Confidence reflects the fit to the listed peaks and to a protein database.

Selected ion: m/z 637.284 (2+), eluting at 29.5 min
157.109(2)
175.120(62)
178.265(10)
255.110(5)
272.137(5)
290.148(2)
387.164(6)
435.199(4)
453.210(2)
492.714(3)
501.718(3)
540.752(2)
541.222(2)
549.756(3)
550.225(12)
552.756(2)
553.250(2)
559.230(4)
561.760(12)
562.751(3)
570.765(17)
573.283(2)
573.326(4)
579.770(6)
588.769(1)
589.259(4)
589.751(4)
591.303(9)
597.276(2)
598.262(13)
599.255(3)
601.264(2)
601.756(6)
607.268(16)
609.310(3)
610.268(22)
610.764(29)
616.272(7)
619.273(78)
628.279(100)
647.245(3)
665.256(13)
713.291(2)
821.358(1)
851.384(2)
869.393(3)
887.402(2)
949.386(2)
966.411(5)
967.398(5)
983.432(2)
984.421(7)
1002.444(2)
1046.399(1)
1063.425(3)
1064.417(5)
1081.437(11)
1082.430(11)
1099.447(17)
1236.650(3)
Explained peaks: 175.12 [y1 +R], 290.15 [y2 +D], 453.21 [y3 +Y], 609.31 [y4 +R], 887.40 [y6 +YD], 501.72 [y7++ +D], 579.77 [y8++ +R], 272.14 [b2 +DR], 387.16 [b3 +D], 550.23 [b4 +Y], 665.26 [b5 +D], 821.36 [b6 +R], 984.42 [b7 +Y], 492.71 [b7++], 1099.45 [b8 +D], 157.11 [y1-H2O], 435.20 [y3-H2O], 591.30 [y4-H2O], 869.39 [y6-H2O], 570.77 [y8-H2O++], 255.11 [b2-NH3], 647.25 [b5-H2O], 966.41 [b7-H2O], 967.40 [b7-NH3], 1081.44 [b8-H2O], 1082.43 [b8-NH3], 541.22 [b8-H2O++], 628.28 [p-H2O++], 598.26 [int. YDRY]
Assignment: DRDYDRYDR
Probability correct: 99%
Next best: none found
PTMs: none
Monoisotopic mass: 1272.5483 Da
Intensity explained: 58%
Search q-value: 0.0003
Protein match: Hypothetical conserved protein (RHE_CH01087, Q2KB91)

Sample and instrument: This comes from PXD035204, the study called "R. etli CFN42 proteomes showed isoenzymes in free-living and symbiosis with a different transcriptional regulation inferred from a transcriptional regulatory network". Origin (species): Rhizobium etli CFN 42. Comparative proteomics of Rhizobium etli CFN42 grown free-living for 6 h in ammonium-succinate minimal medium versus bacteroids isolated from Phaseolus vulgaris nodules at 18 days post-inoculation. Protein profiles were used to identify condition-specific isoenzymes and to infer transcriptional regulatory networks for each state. Conditions of this sample: strain: CFN42; material: bacteroids from root nodules; setting: symbiosis with Phaseolus vulgaris; time: 18 days post-inoculation. For digestion, trypsin was used. Instrument used: LTQ. Fragmentation used: HCD.